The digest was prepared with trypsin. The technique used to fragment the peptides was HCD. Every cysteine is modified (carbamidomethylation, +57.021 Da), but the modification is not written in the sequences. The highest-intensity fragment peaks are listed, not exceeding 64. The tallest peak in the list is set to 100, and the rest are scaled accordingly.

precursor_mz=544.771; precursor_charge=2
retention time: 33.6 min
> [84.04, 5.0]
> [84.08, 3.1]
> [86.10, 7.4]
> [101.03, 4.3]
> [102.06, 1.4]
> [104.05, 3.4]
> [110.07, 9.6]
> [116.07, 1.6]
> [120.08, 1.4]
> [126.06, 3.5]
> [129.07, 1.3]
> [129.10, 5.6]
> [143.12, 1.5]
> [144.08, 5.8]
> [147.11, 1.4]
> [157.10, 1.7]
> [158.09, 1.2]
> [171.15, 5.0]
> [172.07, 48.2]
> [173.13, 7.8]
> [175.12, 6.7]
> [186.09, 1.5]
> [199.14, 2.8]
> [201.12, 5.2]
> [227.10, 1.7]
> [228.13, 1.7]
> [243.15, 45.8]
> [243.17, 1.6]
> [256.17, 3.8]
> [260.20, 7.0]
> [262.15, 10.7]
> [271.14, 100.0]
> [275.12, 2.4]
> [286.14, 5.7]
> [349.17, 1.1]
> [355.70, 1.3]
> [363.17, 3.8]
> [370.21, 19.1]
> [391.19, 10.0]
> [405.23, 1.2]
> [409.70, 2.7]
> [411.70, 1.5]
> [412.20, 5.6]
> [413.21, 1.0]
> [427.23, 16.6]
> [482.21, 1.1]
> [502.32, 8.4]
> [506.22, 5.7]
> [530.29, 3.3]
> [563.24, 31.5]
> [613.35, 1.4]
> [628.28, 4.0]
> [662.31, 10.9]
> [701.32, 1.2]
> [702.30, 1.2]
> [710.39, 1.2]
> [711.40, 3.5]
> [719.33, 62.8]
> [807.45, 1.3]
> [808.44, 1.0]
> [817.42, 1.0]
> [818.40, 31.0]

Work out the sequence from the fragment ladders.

For precursor m/z 544.771 and charge 2+: neutral mass 1087.527 Da.

From the C-terminus, the y series, with water plus one proton (19.018) as its origin:
y1 175.12: +156.10 = R
y2 262.15: +87.03 = S
y3 391.19: +129.04 = E
y4 506.22: +115.03 = D
y5 563.24: +57.02 = G
y6 662.31: +99.07 = V
y7 719.33: +57.02 = G
y8 818.40: +99.07 = V
Beyond the last y ion, up to the whole peptide (MH+): 270.13 = perhaps N + R (order unknown)

Take a proton (1.007) as the start and read the b series from the N-terminus:
b1 101.03: +100.02 = G with the terminal +43.01
b2 172.07: +71.04 = A
b3 271.14: +99.07 = V
b4 370.21: +99.07 = V
b5 427.23: +57.02 = G

We match the spectrum to (+43.01)-GAVVGVGDESR, calculated mass 1087.526 Da.

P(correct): 99%
Identified fragments:
* 84.04 = imm E-H2O
* 101.03 = b1
* 102.06 = imm E
* 129.10 = int VG-CO
* 144.08 = a2
* 157.10 = int VG
* 158.09 = y1-NH3
* 171.15 = int VV-CO
* 172.07 = b2
* 175.12 = y1
* 199.14 = int VV
* 243.15 = a3
* 256.17 = int VVG
* 262.15 = y2
* 271.14 = b3
* 370.21 = b4
* 391.19 = y3
* 409.70 = y8++
* 427.23 = b5
* 506.22 = y4
* 563.24 = y5
* 662.31 = y6
* 701.32 = y7-H2O
* 702.30 = y7-NH3
* 719.33 = y7
* 818.40 = y8